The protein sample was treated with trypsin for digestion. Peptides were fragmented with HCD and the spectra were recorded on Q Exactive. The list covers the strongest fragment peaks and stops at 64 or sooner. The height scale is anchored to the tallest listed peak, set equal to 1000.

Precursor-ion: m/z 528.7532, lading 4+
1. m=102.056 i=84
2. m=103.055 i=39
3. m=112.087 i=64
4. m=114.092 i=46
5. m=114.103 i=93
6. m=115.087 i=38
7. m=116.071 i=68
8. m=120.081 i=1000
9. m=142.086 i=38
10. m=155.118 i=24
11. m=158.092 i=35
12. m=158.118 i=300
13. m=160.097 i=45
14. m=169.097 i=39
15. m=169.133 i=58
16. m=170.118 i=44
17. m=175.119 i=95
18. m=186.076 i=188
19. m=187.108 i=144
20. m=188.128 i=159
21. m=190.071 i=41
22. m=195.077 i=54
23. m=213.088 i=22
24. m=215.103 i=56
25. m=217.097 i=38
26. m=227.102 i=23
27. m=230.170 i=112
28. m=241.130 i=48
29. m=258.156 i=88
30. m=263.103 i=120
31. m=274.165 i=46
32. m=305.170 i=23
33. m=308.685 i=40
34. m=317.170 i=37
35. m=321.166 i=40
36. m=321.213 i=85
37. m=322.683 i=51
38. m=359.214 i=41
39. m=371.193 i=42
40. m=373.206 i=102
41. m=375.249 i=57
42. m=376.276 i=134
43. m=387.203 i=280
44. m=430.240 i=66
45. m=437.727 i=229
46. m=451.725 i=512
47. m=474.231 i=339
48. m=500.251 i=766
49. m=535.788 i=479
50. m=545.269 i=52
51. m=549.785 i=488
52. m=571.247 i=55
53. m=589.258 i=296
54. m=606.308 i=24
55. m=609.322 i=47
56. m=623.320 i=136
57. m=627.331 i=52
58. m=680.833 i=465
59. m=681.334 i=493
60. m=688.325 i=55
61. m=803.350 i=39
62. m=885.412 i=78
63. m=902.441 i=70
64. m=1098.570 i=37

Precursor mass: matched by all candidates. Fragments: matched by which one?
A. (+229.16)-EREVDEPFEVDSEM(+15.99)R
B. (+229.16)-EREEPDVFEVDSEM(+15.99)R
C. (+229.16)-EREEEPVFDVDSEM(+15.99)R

(+229.16)-EREEEPVFDVDSEM(+15.99)R, listed as C. A count of matched b and y ions gives 5 for A, 6 for B and 11 for C.

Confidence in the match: 90%
Peak annotations: 120.081 = immonium F | 500.251 = b6++ | 451.725 = b5++ | 681.334 = b9++ M+1 | 549.785 = b7++ | 680.833 = b9++ | 474.231 = y4-CH4SO+ | 589.258 = y5-CH4SO+ | 387.203 = b4++ | 187.108 = int DV-CO | 623.320 = b8++ | 263.103 = int FD | 230.170 = whole tag | 175.119 = y1+ | 258.156 = y2-CH4SO+ | 102.056 = immonium E | 885.412 = b5-NH3+ | 902.441 = b5+ | 112.087 = immonium R-NH3 | 215.103 = int DV | 688.325 = y6-CH4SO+ | 627.331 = b3-NH3+ | 322.683 = b3++ | 359.214 = b1+ | 803.350 = y7-CH4SO+ | 217.097 = y3-H2O++ | 1098.570 = b7+ | 158.092 = y1-NH3+ | 227.102 = int EP